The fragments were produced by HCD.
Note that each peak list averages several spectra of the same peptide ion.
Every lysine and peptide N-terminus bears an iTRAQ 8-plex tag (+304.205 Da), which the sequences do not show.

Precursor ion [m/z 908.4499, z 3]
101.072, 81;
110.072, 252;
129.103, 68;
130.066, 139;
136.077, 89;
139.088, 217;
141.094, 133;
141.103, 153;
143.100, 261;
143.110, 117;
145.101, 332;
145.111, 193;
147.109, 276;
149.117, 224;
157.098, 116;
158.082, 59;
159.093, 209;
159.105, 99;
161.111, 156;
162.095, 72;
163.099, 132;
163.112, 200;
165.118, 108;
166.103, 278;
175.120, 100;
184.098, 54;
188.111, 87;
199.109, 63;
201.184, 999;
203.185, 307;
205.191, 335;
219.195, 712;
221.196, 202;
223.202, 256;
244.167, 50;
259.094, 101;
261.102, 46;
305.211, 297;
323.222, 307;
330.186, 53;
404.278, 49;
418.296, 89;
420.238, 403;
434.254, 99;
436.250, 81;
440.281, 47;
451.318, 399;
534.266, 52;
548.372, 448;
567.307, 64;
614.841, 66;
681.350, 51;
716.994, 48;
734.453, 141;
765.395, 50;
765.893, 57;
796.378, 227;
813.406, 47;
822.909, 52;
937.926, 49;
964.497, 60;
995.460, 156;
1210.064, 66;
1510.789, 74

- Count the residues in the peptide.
  It contains 14 residues.

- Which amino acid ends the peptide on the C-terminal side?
  K (lysine).

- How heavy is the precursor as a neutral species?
  First m/z − 1.00728, then × 3: 2722.328 Da.

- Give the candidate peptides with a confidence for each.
  DFNDKWDDDDDWPK, confident, 99%

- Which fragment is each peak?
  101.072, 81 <none>;
110.072, 252 <none>;
129.103, 68 <none>;
130.066, 139 <none>;
136.077, 89 <none>;
139.088, 217 <none>;
141.094, 133 <none>;
141.103, 153 <none>;
143.100, 261 <none>;
143.110, 117 <none>;
145.101, 332 <none>;
145.111, 193 <none>;
147.109, 276 <none>;
149.117, 224 <none>;
157.098, 116 <none>;
158.082, 59 <none>;
159.093, 209 <imm. W>;
159.105, 99 <none>;
161.111, 156 <none>;
162.095, 72 <none>;
163.099, 132 <none>;
163.112, 200 <none>;
165.118, 108 <none>;
166.103, 278 <none>;
175.120, 100 <none>;
184.098, 54 <none>;
188.111, 87 <none>;
199.109, 63 <none>;
201.184, 999 <none>;
203.185, 307 <none>;
205.191, 335 <none>;
219.195, 712 <none>;
221.196, 202 <none>;
223.202, 256 <none>;
244.167, 50 <none>;
259.094, 101 <none>;
261.102, 46 <none>;
305.211, 297 <intact tag>;
323.222, 307 <none>;
330.186, 53 <none>;
404.278, 49 <none>;
418.296, 89 <none>;
420.238, 403 <b1>;
434.254, 99 <none>;
436.250, 81 <none>;
440.281, 47 <none>;
451.318, 399 <y1>;
534.266, 52 <none>;
548.372, 448 <y2>;
567.307, 64 <b2>;
614.841, 66 <b5^2+>;
681.350, 51 <b3>;
716.994, 48 <none>;
734.453, 141 <y3>;
765.395, 50 <b7^2+>;
765.893, 57 <b7^2+ isotope>;
796.378, 227 <b4>;
813.406, 47 <none>;
822.909, 52 <b8^2+>;
937.926, 49 <none>;
964.497, 60 <y5>;
995.460, 156 <none>;
1210.064, 66 <none>;
1510.789, 74 <none>

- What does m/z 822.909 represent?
  The peak at m/z 822.909 comes from b8^2+, that is, the first 8 residues (DFNDKWDD), charge 2+.

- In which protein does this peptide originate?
  UPF0370 protein YpfN (ypfN, Q2EET2), residues 47 to 60.

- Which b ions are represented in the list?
  b1, b2, b3, b4, b5, b7 and b8.